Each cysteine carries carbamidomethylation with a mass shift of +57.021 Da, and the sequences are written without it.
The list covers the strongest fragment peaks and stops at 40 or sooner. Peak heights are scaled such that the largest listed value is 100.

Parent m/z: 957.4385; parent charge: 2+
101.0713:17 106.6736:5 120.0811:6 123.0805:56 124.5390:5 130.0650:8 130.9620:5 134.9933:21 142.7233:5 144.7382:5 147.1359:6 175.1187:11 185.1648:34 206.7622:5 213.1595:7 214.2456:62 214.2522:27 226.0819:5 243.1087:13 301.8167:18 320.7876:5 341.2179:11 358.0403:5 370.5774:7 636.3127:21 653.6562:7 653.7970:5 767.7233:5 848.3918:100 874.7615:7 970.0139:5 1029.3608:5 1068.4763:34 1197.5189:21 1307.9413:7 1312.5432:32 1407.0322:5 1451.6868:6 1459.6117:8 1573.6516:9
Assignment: VIQNFDEGYPDATGTMR - 0.99
PTMs: none
Elemental formula: C82H124N22O29S
Calculated mass: 1912.8625 Da
Precursor error: -0.0 ppm
Explained intensity: 52%
Backbone bonds with an ion: 9 of 16
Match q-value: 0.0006
Measured neutral mass: 1912.862 Da
Residues whose order the peaks leave open: V1-I2, G8-Y9, P10-D11, A12-M16
Annotated peaks: 101.0713 is immonium Q, 120.0811 is immonium F, 175.1187 is y1, 185.1648 is a2, 213.1595 is b2, 243.1087 is int. QN, 341.2179 is b3, 636.3127 is y6, 848.3918 is y8, 1068.4763 is y10, 1197.5189 is y11, 1312.5432 is y12, 1459.6117 is y13, 1573.6516 is y14

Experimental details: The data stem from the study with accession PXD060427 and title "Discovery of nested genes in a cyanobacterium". Taxonomy: Synechocystis sp. PCC 6803. The sample: strain: PCC 6803; material: cells; genotype: wild type with plasmid pVZ322S expressing Slr1079-3xFLAG; treatment: bait: Slr1079-3xFLAG; time: 24 h after rhamnose induction; medium: CD medium (high-density cultivation); extract: anti-FLAG co-immunoprecipitation eluate. Digestion enzyme: trypsin. Instrument: Q Exactive HF. Fragment peaks have been charge-reduced to 1+ wherever their charge could be determined.